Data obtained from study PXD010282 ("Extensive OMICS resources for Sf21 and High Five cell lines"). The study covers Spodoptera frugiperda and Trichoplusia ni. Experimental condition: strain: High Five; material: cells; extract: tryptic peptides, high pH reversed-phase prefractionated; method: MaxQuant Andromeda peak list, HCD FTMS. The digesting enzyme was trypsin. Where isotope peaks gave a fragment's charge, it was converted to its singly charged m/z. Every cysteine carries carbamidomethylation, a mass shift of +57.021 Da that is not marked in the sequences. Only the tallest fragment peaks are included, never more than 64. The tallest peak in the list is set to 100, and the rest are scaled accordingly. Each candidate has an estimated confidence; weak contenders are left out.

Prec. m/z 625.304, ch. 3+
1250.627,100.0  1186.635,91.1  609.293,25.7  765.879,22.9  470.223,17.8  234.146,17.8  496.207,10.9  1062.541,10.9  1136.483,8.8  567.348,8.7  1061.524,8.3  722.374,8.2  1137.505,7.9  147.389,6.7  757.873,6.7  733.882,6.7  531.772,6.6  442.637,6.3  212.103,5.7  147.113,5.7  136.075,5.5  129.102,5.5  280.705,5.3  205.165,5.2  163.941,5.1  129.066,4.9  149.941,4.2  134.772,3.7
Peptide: AGTNPDKEPQNLLM[Oxidation]DSK (high)
PTMs: oxidation on M14; Theoretical neutral mass: 1872.8887 Da; Share of listed intensity explained: 33%; Cleavages seen: 8 of 16; Order not fixed by the main ion series: A1-G2, T3-N4, P5-E8, P9-N11, M14-D15
Peak assignments: 147.11: y1, 234.15: y2, 496.21: y4, 609.29: y5, 722.37: y6, 1061.52: y9, 765.88: y13^2+, 129.07: b2, 129.10: y1-H2O, 733.88: y13-CH4SO^2+, 212.10: b3-H2O, 470.22: internal PDKE